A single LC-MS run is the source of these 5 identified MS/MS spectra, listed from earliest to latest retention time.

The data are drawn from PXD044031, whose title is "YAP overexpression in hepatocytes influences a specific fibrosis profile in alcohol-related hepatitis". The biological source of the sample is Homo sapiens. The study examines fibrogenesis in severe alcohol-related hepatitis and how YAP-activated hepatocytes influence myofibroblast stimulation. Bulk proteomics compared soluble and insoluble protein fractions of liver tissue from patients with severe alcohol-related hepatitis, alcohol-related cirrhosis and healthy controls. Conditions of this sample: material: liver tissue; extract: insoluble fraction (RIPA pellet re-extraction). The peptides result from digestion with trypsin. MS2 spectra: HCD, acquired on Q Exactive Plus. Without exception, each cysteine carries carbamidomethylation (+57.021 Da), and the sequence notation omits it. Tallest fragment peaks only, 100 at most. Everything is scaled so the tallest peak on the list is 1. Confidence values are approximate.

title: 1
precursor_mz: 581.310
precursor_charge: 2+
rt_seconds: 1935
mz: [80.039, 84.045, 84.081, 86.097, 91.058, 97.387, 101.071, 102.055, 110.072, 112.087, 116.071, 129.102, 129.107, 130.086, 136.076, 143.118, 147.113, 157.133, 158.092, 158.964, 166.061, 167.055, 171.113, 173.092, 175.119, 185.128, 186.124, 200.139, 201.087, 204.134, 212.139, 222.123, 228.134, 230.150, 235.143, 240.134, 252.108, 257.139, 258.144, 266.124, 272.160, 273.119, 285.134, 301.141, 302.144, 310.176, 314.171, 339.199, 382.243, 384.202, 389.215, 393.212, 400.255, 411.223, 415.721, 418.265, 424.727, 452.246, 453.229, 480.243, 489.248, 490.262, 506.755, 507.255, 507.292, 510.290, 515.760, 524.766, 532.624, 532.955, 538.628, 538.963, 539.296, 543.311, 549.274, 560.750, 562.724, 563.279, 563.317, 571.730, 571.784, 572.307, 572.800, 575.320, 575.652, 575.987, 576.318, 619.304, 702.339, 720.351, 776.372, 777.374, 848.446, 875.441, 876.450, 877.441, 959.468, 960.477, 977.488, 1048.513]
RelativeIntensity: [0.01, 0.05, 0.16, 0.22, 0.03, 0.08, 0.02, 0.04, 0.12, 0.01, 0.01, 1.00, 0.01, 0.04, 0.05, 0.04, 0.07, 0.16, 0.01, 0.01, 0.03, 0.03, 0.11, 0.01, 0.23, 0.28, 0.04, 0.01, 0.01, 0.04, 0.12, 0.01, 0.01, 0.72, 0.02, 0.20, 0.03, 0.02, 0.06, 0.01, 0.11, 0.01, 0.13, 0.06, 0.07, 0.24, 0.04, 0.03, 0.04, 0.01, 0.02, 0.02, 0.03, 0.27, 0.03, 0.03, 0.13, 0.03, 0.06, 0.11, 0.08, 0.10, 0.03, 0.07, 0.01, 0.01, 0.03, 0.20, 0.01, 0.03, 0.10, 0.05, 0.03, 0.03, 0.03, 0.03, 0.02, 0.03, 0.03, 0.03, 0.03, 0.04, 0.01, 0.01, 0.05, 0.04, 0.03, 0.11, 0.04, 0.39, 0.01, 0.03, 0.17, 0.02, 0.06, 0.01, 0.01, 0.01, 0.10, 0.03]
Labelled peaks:
175.12: y1
389.22: y3
490.26: y4
619.30: y5
720.35: y6
848.45: y7
424.73: y7^2
977.49: y8
489.25: y8^2
524.77: y9^2
185.13: b2
314.17: b3
543.31: b5
272.16: b5^2
158.09: y1-NH3
273.12: y2-NH3
702.34: y6-H2O
415.72: y7-H2O^2
480.24: y8-H2O^2
515.76: y9-H2O^2
157.13: a2
572.31: p-H2O^2
572.80: p-NH3^2
84.05: immonium E-H2O
84.08: immonium K-NH3
86.10: immonium L/I
102.06: immonium E
112.09: immonium R-NH3
Putative peptide: LAEKTETVDR, 99%
Protein match: Myosin-14 (MYH14, Q7Z406)
Precursor neutral mass: 1160.605 Da
Residues the ladder does not order: V8-D9

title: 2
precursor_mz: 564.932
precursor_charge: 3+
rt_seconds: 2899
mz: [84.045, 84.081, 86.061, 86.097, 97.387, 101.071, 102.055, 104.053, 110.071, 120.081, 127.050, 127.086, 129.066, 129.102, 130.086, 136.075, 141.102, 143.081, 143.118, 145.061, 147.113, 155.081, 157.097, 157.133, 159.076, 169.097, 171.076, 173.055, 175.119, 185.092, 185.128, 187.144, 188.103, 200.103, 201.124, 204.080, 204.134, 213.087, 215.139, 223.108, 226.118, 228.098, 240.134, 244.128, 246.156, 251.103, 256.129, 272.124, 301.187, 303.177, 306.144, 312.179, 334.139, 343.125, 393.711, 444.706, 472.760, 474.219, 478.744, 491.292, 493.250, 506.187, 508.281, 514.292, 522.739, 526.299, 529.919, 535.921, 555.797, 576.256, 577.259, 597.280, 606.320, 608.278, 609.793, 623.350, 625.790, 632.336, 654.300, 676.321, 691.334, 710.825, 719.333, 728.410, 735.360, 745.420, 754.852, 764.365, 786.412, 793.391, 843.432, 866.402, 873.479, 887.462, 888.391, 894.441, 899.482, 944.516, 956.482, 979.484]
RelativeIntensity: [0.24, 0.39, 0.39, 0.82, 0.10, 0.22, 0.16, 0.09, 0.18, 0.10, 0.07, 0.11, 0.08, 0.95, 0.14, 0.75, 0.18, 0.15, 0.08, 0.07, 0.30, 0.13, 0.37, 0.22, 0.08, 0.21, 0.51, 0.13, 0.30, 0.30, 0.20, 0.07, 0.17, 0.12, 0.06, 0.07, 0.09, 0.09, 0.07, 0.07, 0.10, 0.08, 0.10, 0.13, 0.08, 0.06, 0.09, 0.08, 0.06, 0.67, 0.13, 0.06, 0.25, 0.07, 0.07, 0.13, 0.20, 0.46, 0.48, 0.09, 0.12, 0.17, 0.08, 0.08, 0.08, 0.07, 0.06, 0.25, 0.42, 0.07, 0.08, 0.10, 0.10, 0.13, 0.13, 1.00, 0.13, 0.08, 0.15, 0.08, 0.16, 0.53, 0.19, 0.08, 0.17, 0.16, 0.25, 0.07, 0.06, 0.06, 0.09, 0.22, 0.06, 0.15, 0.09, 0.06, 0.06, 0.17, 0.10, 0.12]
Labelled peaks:
175.12: y1
491.29: y4
606.32: y5
735.36: y6
866.40: y7
979.48: y8
719.33: y12^2
754.85: y13^2
535.92: y14^3
185.09: b2
256.13: b3
609.79: y10-NH3^2
710.83: y12-NH3^2
157.10: a2
474.22: internal EDKT
84.05: immonium E-H2O
84.08: immonium K-NH3
86.10: immonium L/I
101.07: immonium Q
102.06: immonium E
104.05: immonium M
Putative peptide: SPASDQQLMEDKTSR, 99%
Protein match: All-trans-retinol dehydrogenase [NAD(+)] ADH4 (ADH4, P08319)
Precursor neutral mass: 1691.774 Da
Residues the ladder does not order: S4-Q7, K12-S14

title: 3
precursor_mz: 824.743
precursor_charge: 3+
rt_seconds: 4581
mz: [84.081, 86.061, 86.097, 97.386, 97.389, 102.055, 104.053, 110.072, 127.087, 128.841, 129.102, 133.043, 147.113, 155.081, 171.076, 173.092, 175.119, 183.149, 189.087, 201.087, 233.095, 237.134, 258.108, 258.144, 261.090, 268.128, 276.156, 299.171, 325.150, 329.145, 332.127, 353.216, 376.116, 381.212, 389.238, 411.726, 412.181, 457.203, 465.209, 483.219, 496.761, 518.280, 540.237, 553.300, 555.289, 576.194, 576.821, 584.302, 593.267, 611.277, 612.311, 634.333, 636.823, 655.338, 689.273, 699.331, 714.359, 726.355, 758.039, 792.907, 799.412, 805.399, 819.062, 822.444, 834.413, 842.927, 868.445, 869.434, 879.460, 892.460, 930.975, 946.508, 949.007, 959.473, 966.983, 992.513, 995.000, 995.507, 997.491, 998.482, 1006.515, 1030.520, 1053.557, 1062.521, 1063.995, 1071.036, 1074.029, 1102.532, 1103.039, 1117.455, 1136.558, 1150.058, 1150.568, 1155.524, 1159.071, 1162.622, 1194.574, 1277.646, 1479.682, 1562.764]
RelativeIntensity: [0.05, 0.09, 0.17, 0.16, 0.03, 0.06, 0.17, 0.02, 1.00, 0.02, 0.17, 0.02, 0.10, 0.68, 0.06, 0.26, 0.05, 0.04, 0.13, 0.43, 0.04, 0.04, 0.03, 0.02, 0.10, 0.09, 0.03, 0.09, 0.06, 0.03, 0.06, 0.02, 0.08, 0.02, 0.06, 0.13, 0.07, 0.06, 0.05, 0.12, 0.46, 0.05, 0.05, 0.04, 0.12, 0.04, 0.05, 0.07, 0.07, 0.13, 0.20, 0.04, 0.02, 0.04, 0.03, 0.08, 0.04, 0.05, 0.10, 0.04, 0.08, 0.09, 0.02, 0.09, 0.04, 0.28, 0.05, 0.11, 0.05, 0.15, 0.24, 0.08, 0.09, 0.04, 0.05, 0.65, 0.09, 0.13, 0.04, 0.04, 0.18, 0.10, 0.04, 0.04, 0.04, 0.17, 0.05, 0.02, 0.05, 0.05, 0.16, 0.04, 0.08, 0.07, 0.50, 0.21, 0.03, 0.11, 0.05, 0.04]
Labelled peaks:
147.11: y1
276.16: y2
389.24: y3
518.28: y4
655.34: y5
868.45: y7
1053.56: y9
576.82: y10^2
634.33: y11^2
799.41: y14^2
842.93: y15^2
892.46: y16^2
949.01: y17^2
1006.52: y18^2
1071.04: y19^2
714.36: y19^3
1136.56: y20^2
758.04: y20^3
201.09: b2
332.13: b3
576.19: b5
689.27: b6
129.10: y1-H2O
258.14: y2-H2O
834.41: y15-NH3^2
1062.52: y19-NH3^2
173.09: a2
819.06: p-NH3^3
376.12: internal MED
84.08: immonium K-NH3
86.10: immonium L/I
102.06: immonium E
104.05: immonium M
110.07: immonium H
Putative peptide: AEMEDLVSSKDDVGKNVHELEK, 90%
Protein match: Myosin-11 (MYH11, P35749)
Precursor neutral mass: 2471.207 Da
Residues the ladder does not order: A1-E2, S9-D11, G14-K15, N16-V17

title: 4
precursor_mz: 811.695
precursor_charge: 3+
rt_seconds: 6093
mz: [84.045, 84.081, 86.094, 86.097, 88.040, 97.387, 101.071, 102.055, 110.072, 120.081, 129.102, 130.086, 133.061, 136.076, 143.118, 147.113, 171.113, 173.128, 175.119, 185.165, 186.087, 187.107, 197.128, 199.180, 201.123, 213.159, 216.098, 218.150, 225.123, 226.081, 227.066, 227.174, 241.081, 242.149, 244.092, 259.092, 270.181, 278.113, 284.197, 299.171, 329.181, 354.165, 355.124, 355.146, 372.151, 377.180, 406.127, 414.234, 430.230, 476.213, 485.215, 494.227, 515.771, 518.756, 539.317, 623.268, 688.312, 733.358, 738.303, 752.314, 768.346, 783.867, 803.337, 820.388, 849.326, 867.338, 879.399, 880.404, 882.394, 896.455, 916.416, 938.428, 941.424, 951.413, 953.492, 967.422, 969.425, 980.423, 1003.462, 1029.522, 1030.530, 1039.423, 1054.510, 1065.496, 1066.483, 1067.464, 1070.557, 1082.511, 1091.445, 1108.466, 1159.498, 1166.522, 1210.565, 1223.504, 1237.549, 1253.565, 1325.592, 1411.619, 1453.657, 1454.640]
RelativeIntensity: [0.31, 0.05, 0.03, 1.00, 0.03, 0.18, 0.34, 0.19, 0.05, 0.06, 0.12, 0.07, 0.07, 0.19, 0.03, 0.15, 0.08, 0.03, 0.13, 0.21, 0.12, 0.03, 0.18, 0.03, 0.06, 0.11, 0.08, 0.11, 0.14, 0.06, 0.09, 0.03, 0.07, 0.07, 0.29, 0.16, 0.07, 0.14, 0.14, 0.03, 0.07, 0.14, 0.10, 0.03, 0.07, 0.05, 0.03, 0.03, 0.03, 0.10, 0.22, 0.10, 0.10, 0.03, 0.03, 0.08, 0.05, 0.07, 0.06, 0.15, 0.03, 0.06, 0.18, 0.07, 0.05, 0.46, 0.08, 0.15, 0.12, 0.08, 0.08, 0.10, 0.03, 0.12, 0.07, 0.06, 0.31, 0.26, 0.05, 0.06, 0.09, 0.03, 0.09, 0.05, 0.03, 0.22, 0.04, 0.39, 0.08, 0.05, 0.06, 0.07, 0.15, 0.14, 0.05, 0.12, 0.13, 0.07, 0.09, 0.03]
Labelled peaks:
147.11: y1
218.15: y2
494.23: y4
623.27: y5
752.31: y6
867.34: y7
980.42: y8
1223.50: y10
225.12: b2
354.17: b3
768.35: b6
882.39: b7
969.43: b8
485.22: b8^2
1082.51: b9
1210.57: b10
1325.59: b11
1453.66: b12
783.87: b13^2
129.10: y1-H2O
130.09: y1-NH3
201.12: y2-NH3
329.18: y3-H2O
430.23: y4-CH4SO
476.21: y4-H2O
688.31: y6-CH4SO
803.34: y7-CH4SO
849.33: y7-H2O
1091.45: y9-NH3
967.42: y16-NH3^2
951.41: b8-H2O
84.05: a1
197.13: a2
941.42: a8
1054.51: a9
216.10: internal QD-CO
241.08: internal EE-H2O
242.15: internal LQ
244.09: internal QD
259.09: internal EE
372.15: internal QDQ
406.13: internal EEM(ox)
84.08: immonium K-NH3
86.10: immonium L/I
88.04: immonium D
101.07: immonium Q
102.06: immonium E
Putative peptide: (pyro)-QLEEERNSLQDQLDEEM(ox)EAK, 99%
Protein match: Myosin-11 (MYH11, P35749)
Precursor neutral mass: 2432.063 Da
Residues the ladder does not order: Q1-L2, E4-R6, M17-E18

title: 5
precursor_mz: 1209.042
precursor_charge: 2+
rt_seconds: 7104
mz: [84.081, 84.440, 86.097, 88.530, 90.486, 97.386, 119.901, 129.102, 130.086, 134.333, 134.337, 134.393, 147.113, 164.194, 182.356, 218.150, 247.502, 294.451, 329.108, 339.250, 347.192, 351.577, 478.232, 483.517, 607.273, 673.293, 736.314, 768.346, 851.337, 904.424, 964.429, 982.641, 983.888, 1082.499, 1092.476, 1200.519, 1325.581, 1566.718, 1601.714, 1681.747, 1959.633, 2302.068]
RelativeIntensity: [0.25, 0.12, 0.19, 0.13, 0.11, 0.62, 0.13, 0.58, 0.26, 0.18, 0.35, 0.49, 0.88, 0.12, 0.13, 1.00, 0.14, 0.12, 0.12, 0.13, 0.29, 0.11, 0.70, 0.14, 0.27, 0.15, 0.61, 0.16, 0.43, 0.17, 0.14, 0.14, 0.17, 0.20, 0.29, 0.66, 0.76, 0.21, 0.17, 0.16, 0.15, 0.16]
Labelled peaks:
147.11: y1
218.15: y2
347.19: y3
478.23: y4
607.27: y5
736.31: y6
851.34: y7
964.43: y8
1092.48: y9
768.35: b6
1082.50: b9
1325.58: b11
1566.72: b13
1681.75: b14
129.10: y1-H2O
130.09: y1-NH3
1200.52: p-NH3^2
84.08: immonium K-NH3
86.10: immonium L/I
Putative peptide: (pyro)-QLEEERNSLQDQLDEEMEAK, 99%
Protein match: Myosin-11 (MYH11, P35749)
Precursor neutral mass: 2416.069 Da
Residues the ladder does not order: Q1-R6, N7-L9, Q10-D11